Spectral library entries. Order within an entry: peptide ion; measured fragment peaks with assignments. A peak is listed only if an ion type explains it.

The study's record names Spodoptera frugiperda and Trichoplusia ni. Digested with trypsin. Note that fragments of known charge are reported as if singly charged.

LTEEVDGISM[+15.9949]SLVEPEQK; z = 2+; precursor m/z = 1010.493
BEGIN PEAKS
129.102 = 0.059 <y_1-H2O>
130.086 = 0.032 <y_1-NH3>
147.113 = 0.056 <y_1>
183.113 = 0.025 <int. IS-H2O>
187.144 = 0.078 <a_2>
197.129 = 0.152 <b_2-H2O>
199.108 = 0.041 <int. EP-CO>
201.124 = 0.040 <int. IS>
203.103 = 0.022 <int. TE-CO>
211.108 = 0.024 <int. EV-H2O>
213.087 = 0.044 <int. TE-H2O>
215.139 = 0.112 <b_2>
227.103 = 0.093 <int. EP>
229.118 = 0.027 <int. EV>
231.098 = 0.097 <int. TE>
235.075 = 0.024 <int. SM[+15.9949]>
241.082 = 0.051 <int. EE-H2O>
257.161 = 0.079 <y_2-H2O>
258.145 = 0.158 <y_2-NH3>
259.093 = 0.142 <int. EE>
275.172 = 0.184 <y_2>
286.140 = 0.037 <int. DGI>
326.170 = 0.155 <b_3-H2O>
340.150 = 0.045 <int. EEV-H2O>
342.130 = 0.094 <int. TEE-H2O>
344.181 = 0.054 <b_3>
355.160 = 0.154 <int. PEQ>
358.161 = 0.050 <int. EEV>
360.140 = 0.162 <int. TEE>
373.172 = 0.051 <int. DGIS>
386.204 = 0.051 <y_3-H2O>
404.216 = 0.033 <y_3>
445.230 = 0.035 <a_4>
459.208 = 0.052 <int. TEEV>
473.228 = 0.106 <b_4>
483.257 = 0.041 <y_4-H2O>
501.267 = 1.000 <y_4>
544.300 = 0.031 <a_5>
554.279 = 0.039 <b_5-H2O>
572.293 = 0.021 <b_5>
612.301 = 0.210 <y_5-H2O>
630.312 = 0.172 <y_5>
726.330 = 0.031 <b_7-H2O>
729.378 = 0.112 <y_6>
744.340 = 0.031 <b_7>
839.417 = 0.022 <b_8-H2O>
842.462 = 0.039 <y_7>
929.497 = 0.081 <y_8>
1076.531 = 0.031 <y_9>
1099.565 = 0.164 <y_10-CH4SO>
1163.562 = 0.160 <y_10>
1269.674 = 0.068 <y_12-CH4SO>
1333.666 = 0.051 <y_12>
1384.695 = 0.080 <y_13-CH4SO>
1448.699 = 0.058 <y_13>
END PEAKS
How sure: very strong, 99%